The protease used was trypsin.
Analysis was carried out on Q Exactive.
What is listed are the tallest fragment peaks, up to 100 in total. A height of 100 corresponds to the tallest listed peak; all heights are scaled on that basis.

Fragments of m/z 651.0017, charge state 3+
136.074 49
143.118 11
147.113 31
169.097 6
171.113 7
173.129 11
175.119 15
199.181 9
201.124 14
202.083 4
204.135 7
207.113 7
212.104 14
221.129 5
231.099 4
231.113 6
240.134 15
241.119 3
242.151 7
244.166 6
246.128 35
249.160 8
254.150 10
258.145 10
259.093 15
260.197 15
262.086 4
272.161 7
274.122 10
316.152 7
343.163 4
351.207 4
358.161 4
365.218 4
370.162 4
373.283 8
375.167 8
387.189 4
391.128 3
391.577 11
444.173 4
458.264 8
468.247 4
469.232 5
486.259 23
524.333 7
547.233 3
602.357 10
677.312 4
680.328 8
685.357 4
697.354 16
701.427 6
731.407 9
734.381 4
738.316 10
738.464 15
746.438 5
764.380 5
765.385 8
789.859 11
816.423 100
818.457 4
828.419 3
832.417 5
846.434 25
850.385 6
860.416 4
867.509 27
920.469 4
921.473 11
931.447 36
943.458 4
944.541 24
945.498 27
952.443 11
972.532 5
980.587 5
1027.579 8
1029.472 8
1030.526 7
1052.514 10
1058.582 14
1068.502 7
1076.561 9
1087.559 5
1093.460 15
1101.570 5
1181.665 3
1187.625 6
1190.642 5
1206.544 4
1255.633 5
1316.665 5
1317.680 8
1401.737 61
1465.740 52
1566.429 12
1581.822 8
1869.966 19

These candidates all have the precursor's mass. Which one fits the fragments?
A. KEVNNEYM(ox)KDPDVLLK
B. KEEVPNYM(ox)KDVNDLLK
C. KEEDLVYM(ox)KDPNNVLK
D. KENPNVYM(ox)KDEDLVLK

B; KEEVPNYM(ox)KDVNDLLK. Match counts for b and y ions: 5 for A, 13 for B, 4 for C and 4 for D.

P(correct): 0.99
Peak assignments: 1401.74 y12-CH4SO | 1465.74 y12 | 136.07 immonium Y | 147.11 y1 | 944.54 y8 | 486.26 b4 | 697.35 b6 | 240.13 b2-H2O | 260.20 y2 | 789.86 b13++ | 258.15 b2 | 602.36 y5 | 680.33 b6-NH3 | 375.17 internal PNY | 373.28 y3 | 1027.58 y9-CH4SO | 458.26 a4 | 701.43 y6 | 469.23 b4-NH3 | 1190.64 y10-CH4SO | 832.42 a7 | 370.16 b3-NH3 | 358.16 internal EEV | 860.42 b7 | 468.25 b4-H2O | 343.16 internal NDL | 387.19 b3 | 943.46 b8-CH4SO | 444.17 internal DVND | 241.12 b2-NH3
Looks chimeric with: LQKPAAC(cam)NSIETLLVHR/3 at m/z 650.69, with 175.12 y1 | 242.15 b2 | 524.33 y4 | 738.46 y6 | 867.51 y7 | 980.59 y8 | 1181.67 y10